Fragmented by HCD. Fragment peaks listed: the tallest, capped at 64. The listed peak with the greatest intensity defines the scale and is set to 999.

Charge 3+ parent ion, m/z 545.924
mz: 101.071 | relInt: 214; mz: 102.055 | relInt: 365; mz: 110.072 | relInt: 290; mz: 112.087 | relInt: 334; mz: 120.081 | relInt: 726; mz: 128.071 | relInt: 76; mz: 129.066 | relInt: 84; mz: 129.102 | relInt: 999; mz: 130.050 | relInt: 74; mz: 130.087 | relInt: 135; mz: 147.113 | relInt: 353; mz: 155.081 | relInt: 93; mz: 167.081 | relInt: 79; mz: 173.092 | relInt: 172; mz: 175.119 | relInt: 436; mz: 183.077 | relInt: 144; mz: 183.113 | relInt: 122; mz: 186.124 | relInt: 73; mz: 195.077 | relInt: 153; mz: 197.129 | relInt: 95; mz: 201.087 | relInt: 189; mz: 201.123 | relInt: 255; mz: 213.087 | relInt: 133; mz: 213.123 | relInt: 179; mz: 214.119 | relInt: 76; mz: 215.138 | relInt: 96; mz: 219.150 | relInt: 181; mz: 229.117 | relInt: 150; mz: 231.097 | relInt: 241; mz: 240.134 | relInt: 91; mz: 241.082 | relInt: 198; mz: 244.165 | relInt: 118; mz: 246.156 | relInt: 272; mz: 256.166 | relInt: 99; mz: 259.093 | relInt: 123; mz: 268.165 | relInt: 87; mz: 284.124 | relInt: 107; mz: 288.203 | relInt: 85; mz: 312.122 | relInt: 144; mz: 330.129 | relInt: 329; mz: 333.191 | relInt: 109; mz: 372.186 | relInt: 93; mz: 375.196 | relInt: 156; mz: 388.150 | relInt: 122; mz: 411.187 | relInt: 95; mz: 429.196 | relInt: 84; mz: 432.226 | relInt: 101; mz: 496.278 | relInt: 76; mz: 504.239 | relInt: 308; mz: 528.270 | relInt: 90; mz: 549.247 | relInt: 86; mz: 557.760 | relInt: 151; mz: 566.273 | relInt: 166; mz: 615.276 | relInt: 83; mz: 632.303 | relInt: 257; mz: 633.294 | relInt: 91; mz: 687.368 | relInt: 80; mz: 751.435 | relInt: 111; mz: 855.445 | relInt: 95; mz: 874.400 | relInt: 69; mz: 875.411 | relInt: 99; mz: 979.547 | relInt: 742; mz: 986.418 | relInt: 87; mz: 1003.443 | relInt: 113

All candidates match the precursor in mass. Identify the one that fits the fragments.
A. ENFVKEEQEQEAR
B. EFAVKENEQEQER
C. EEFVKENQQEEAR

Option C. Counting the matched b and y ions gives 4 for A, 2 for B and 9 for C.

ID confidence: confident, 99%
Peak identities: immonium Q 101.071, a1+ 102.055, immonium R-NH3 112.087, immonium F 120.081, y1+ 175.119, a2+ 231.097, b2-H2O+ 241.082, y2+ 246.156, b2+ 259.093, internal-EEA-H2O 312.122, internal-EEA 330.129, internal-KEN 372.186, y3+ 375.196, b3-H2O+ 388.150, y7-NH3++ 429.196, y4+ 504.239, b9-H2O++ 557.760, y9++ 566.273, y5-NH3+ 615.276, y5+ 632.303, y7+ 874.400, y8-NH3+ 986.418, y8+ 1003.443